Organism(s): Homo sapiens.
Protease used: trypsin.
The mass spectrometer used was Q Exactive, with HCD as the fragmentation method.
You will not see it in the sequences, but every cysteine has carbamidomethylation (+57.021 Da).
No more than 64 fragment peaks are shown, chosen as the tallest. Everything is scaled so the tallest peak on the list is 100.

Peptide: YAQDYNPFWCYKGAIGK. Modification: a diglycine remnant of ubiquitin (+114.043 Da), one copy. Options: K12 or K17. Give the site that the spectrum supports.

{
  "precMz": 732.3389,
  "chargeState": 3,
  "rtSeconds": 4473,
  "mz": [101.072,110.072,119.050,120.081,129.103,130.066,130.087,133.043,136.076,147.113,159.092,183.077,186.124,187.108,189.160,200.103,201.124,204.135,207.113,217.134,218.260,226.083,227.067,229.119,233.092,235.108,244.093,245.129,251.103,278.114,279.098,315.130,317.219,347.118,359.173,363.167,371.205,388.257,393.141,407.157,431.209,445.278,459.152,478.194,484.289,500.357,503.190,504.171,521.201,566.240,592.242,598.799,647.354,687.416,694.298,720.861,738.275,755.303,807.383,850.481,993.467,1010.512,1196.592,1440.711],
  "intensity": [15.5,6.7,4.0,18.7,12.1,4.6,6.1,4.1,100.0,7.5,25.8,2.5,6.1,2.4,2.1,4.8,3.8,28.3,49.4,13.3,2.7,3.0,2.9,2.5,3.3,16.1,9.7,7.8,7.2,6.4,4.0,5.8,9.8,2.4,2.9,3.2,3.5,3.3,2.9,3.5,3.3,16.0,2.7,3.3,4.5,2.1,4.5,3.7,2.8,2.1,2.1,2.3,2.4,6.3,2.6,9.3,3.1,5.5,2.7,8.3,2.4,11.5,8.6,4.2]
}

The peptide is YAQDYNPFWCYK[GG]GAIGK, with the modification on K12. The site that agrees with y2 at 204.135, y3 at 317.219 and y5 at 445.278 is K12 and not K17.

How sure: firm, 99%
Fragment assignments: 101.072 (immonium Q); 120.081 (immonium F); 129.103 (y1-H2O); 130.087 (y1-NH3); 133.043 (immonium C(cam)); 136.076 (immonium Y); 147.113 (y1); 159.092 (immonium W); 186.124 (y2-H2O); 187.108 (y2-NH3); 200.103 (int(AQ)); 204.135 (y2); 207.113 (a2); 217.134 (int(PF-CO)); 235.108 (b2); 244.093 (int(QD)); 245.129 (int(PF)); 251.103 (int(DY-CO)); 278.114 (int(YN)); 279.098 (int(DY)); 315.130 (int(AQD)); 317.219 (y3); 347.118 (int(WC)); 359.173 (int(NPF)); 363.167 (b3); 371.205 (int(K[GG]GA)); 388.257 (y4); 393.141 (int(DYN)); 407.157 (int(QDY)); 431.209 (int(PFW)); 445.278 (y5); 478.194 (b4); 484.289 (int(K[GG]GAI)); 521.201 (int(QDYN)); 566.240 (int(CYK[GG])); 598.799 (y9 2+); 687.416 (y6); 720.861 (y11 2+); 738.275 (b6-NH3); 755.303 (b6); 850.481 (y7); 1010.512 (y8); 1196.592 (y9); 1440.711 (y11)